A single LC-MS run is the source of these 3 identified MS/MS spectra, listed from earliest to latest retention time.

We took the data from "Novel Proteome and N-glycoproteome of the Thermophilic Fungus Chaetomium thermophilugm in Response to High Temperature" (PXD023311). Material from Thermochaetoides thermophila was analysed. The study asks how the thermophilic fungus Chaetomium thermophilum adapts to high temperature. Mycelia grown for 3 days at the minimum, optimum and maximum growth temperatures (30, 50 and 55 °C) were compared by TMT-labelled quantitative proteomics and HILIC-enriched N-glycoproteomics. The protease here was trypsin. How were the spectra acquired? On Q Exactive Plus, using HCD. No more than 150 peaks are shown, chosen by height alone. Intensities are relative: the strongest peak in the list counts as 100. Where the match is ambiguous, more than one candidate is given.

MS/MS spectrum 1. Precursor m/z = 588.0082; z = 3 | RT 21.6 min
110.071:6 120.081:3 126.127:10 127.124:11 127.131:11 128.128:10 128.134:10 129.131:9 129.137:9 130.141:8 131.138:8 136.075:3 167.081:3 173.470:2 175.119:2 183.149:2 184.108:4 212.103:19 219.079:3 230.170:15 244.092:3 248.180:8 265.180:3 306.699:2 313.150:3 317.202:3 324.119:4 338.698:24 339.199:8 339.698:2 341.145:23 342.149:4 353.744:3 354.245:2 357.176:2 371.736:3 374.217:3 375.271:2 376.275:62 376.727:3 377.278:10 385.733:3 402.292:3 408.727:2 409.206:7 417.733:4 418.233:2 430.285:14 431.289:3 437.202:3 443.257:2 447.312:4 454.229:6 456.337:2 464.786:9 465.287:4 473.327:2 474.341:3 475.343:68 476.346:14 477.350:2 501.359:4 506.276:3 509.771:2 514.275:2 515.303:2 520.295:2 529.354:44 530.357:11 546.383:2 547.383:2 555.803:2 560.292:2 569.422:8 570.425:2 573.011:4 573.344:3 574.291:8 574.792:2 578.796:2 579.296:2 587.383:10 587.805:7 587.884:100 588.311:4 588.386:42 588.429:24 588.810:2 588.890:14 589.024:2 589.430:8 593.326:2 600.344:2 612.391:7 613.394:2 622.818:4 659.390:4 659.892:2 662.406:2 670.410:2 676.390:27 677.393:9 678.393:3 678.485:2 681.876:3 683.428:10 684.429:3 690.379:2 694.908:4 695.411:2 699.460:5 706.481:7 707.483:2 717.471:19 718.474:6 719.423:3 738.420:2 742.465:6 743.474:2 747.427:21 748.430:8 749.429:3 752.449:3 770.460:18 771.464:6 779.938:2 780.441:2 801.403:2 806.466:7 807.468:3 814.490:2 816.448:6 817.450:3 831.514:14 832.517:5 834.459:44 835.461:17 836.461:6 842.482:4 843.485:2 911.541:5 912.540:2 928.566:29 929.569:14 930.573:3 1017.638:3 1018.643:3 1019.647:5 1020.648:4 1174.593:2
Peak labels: 126.13 reporter, 127.12 reporter, 127.13 reporter, 128.13 reporter, 128.13 reporter, 129.13 reporter, 129.14 reporter, 130.14 reporter, 131.14 reporter, 184.11 int PN-CO, 212.10 int PN, 219.08 int M[Oxidation]A, 230.17 cleaved tag, 244.09 int NE, 317.20 b1, 341.15 int PNE, 342.15 int PNE iso1, 357.18 int NEL, 376.28 y1, 377.28 y1 iso1, 402.29 a2, 430.29 b2, 431.29 b2 iso1, 454.23 int PNEL, 464.79 y6++, 465.29 y6++ iso1, 475.34 y2, 476.35 y2 iso1, 477.35 y2 iso2, 501.36 a3, 529.35 b3, 530.36 b3 iso1, 612.39 b4-CH4SO, 613.39 b4-CH4SO iso1, 676.39 b4, 677.39 b4 iso1, 678.39 b4 iso2, 683.43 b5-CH4SO, 684.43 b5-CH4SO iso1, 699.46 y4-H2O, 717.47 y4, 718.47 y4 iso1, 747.43 b5, 748.43 b5 iso1, 749.43 b5 iso2, 770.46 b6-CH4SO, 771.46 b6-CH4SO iso1, 806.47 a6, 807.47 a6 iso1, 814.49 y5-NH3, 816.45 b6-H2O, 817.45 b6-H2O iso1, 831.51 y5, 832.52 y5 iso1, 834.46 b6, 835.46 b6 iso1, 836.46 b6 iso2, 911.54 y6-NH3, 912.54 y6-NH3 iso1, 928.57 y6, 929.57 y6 iso1, 930.57 y6 iso2, 1174.59 b9
Putative IDs:
1. [TMT6plex]-SIVM[Oxidation]ASPNELVK[TMT6plex] [99%]

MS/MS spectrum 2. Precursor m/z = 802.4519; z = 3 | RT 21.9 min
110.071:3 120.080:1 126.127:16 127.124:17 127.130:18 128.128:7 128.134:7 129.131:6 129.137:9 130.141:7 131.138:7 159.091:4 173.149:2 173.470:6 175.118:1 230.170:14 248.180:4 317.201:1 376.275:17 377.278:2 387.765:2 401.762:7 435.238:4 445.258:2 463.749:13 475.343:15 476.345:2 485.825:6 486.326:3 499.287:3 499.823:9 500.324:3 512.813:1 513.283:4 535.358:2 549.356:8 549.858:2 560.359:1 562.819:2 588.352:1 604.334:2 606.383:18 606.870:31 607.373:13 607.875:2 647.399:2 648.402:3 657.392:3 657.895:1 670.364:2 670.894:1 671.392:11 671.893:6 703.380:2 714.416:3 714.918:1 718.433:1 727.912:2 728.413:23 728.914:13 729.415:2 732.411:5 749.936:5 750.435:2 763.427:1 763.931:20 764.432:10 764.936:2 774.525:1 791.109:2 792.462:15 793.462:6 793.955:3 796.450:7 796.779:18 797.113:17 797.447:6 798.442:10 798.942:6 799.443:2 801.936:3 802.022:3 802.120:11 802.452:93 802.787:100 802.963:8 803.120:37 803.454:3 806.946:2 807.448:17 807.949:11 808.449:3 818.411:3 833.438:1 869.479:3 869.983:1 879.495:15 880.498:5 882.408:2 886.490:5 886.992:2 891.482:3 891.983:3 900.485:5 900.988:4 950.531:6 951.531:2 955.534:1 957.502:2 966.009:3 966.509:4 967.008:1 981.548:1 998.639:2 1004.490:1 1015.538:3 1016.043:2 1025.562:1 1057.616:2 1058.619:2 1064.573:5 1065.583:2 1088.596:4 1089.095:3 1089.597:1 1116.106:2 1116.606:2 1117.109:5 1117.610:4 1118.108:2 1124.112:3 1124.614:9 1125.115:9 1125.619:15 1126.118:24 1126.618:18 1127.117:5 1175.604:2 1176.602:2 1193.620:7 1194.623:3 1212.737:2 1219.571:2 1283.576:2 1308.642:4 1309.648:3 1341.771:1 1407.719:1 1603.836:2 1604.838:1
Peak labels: 126.13 reporter, 127.12 reporter, 127.13 reporter, 128.13 reporter, 128.13 reporter, 129.13 reporter, 129.14 reporter, 130.14 reporter, 131.14 reporter, 159.09 W immonium, 230.17 cleaved tag, 317.20 b1, 376.28 y1, 377.28 y1 iso1, 401.76 b3++, 445.26 b2, 475.34 y2, 476.35 y2 iso1, 486.33 int QK[TMT6plex], 499.82 b5++, 500.32 b5++ iso1, 549.36 b6++, 549.86 b6++ iso1, 606.38 y3, 606.87 b7++, 607.37 b7++ iso1, 607.88 b7++ iso2, 671.39 b8++, 671.89 b8++ iso1, 728.41 b9++, 728.91 b9++ iso1, 729.42 b9++ iso2, 763.93 b10++, 764.43 b10++ iso1, 764.94 b10++ iso2, 774.53 a3, 792.46 y4, 793.46 y4 iso1, 796.45 precursor-H2O+++, 796.78 precursor-NH3+++, 797.11 precursor-NH3+++ iso1, 797.45 precursor-NH3+++ iso2, 798.44 b11-H2O++, 798.94 b11-H2O++ iso1, 799.44 b11-H2O++ iso2, 802.45 precursor+++, 802.79 precursor+++ iso1, 803.12 precursor+++ iso2, 803.45 precursor+++ iso3, 807.45 b11++, 807.95 b11++ iso1, 808.45 b11++ iso2, 879.50 y5, 880.50 y5 iso1, 891.48 b12-H2O++, 891.98 b12-H2O++ iso1, 900.49 b12++, 900.99 b12++ iso1, 950.53 y6, 951.53 y6 iso1, 957.50 b13-NH3++, 966.01 b13++, 966.51 b13++ iso1, 967.01 b13++ iso2, 998.64 b5, 1015.54 b14++, 1016.04 b14++ iso1, 1064.57 y7, 1065.58 y7 iso1, 1175.60 y8-H2O, 1176.60 y8-H2O iso1, 1193.62 y8, 1194.62 y8 iso1, 1212.74 b7, 1308.64 y9, 1309.65 y9 iso1, 1341.77 b8, 1407.72 y10, 1603.84 y12, 1604.84 y12 iso1
Putative IDs:
1. [TMT6plex]-SQK[TMT6plex]PVVDENASWMVK[TMT6plex] [99%]
Apparently also in the isolation window: [TMT6plex]-YPIEHGVVTNWDDM[Oxidation]EK[TMT6plex] (3+), giving 732.41 b4, 882.41 y5, 1025.56 b7, 1283.58 y8

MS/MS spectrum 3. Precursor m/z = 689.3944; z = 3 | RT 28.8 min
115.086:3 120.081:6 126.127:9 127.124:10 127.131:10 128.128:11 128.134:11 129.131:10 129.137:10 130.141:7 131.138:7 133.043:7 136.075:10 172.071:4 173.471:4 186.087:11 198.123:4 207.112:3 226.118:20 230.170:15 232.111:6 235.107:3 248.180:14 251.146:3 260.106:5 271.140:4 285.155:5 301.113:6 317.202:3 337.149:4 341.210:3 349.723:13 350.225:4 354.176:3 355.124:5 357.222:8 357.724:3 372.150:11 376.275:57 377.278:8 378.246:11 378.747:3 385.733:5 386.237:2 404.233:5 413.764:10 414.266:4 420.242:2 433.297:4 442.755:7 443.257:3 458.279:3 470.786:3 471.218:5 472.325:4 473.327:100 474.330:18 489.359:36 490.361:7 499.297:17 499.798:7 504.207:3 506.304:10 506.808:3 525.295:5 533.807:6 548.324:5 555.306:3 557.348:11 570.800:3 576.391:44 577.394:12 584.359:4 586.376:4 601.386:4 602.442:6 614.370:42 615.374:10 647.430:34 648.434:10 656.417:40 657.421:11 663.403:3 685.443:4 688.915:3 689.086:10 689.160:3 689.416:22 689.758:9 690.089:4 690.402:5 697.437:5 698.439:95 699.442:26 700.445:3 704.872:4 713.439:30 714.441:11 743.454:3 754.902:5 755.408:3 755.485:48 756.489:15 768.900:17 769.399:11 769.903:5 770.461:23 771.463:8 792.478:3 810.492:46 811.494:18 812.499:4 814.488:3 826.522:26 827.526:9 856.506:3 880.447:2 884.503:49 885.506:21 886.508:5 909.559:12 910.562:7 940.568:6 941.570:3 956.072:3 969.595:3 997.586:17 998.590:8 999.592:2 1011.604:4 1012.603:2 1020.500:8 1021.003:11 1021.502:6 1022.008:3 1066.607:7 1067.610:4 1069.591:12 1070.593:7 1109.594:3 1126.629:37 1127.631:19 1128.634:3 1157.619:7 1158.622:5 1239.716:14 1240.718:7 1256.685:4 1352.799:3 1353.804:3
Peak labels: 126.13 reporter, 127.12 reporter, 127.13 reporter, 128.13 reporter, 128.13 reporter, 129.13 reporter, 129.14 reporter, 130.14 reporter, 131.14 reporter, 133.04 C(cam) immonium, 136.08 Y immonium, 230.17 cleaved tag, 271.14 int VGN, 285.16 int GNI, 317.20 b1, 376.28 y1, 377.28 y1 iso1, 404.23 b2, 489.36 y2, 490.36 y2 iso1, 576.39 y3, 577.39 y3 iso1, 586.38 a4, 614.37 b4, 615.37 b4 iso1, 647.43 y4, 648.43 y4 iso1, 685.44 a5, 713.44 b5, 714.44 b5 iso1, 770.46 b6, 771.46 b6 iso1, 792.48 y5-H2O, 810.49 y5, 811.49 y5 iso1, 812.50 y5 iso2, 856.51 a7, 884.50 b7, 885.51 b7 iso1, 886.51 b7 iso2, 909.56 y6, 910.56 y6 iso1, 969.60 a8, 997.59 b8, 998.59 b8 iso1, 999.59 b8 iso2, 1069.59 y7, 1070.59 y7 iso1, 1157.62 b9, 1158.62 b9 iso1, 1256.69 b10
Putative IDs:
1. [TMT6plex]-SSPLVGNIC[Carbamidomethyl]VYASIK[TMT6plex] [99%]